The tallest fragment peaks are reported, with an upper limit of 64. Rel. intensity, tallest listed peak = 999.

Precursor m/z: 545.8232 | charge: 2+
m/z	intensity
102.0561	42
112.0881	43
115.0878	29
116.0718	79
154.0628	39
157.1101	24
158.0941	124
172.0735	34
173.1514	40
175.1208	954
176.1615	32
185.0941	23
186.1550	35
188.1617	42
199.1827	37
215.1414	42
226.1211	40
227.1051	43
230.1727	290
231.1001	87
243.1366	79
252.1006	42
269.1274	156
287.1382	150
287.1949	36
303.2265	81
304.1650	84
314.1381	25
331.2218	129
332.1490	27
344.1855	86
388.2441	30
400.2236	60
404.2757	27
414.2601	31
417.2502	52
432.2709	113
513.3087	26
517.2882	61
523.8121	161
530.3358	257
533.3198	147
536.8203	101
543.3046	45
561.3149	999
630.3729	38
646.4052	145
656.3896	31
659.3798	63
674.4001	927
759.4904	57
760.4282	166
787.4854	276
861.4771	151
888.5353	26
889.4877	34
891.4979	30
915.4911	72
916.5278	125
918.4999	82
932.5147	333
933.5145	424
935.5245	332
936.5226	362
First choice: (tmt)-TTELIER (confidence 99%)
Formula: C44[13C]4H84N11[15N]O16
Cleavages seen: 6 of 6
Identified fragments:
102.0561	42	imm E
112.0881	43	imm R-NH3
115.0878	29	?
116.0718	79	?
154.0628	39	?
157.1101	24	y1-H2O+
158.0941	124	y1-NH3+
172.0735	34	?
173.1514	40	?
175.1208	954	y1+
176.1615	32	?
185.0941	23	?
186.1550	35	?
188.1617	42	?
199.1827	37	?
215.1414	42	int. EL-CO
226.1211	40	?
227.1051	43	?
230.1727	290	tag ion
231.1001	87	int. TE
243.1366	79	int. EL
252.1006	42	?
269.1274	156	?
287.1382	150	y2-NH3+
287.1949	36	?
303.2265	81	a1+
304.1650	84	y2+
314.1381	25	?
331.2218	129	b1+
332.1490	27	?
344.1855	86	int. TEL
388.2441	30	?
400.2236	60	y3-NH3+
404.2757	27	a2+
414.2601	31	b2-H2O+
417.2502	52	y3+
432.2709	113	b2+
513.3087	26	y4-NH3+
517.2882	61	?
523.8121	161	?
530.3358	257	y4+
533.3198	147	a3+
536.8203	101	precursor-H2O++
543.3046	45	b3-H2O+
561.3149	999	b3+
630.3729	38	?
646.4052	145	a4+
656.3896	31	b4-H2O+
659.3798	63	y5+
674.4001	927	b4+
759.4904	57	a5+
760.4282	166	y6+
787.4854	276	b5+
861.4771	151	?
888.5353	26	a6+
889.4877	34	?
891.4979	30	?
915.4911	72	?
916.5278	125	b6+
918.4999	82	?
932.5147	333	?
933.5145	424	?
935.5245	332	?
936.5226	362	?

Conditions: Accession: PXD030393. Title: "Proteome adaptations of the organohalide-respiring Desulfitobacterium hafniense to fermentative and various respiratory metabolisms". The analysed material came from Desulfitobacterium hafniense DCB-2. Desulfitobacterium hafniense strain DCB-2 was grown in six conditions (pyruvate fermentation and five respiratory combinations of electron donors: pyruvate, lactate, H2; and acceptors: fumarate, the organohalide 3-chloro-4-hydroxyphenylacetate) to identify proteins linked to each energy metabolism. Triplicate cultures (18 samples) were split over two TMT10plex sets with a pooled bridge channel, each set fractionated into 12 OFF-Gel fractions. Sample details: strain: DCB-2; material: cells; extract: OFF-Gel peptide fraction; fraction: 02. Protein cleavage by trypsin. Acquisition: HCD on Orbitrap Fusion Lumos.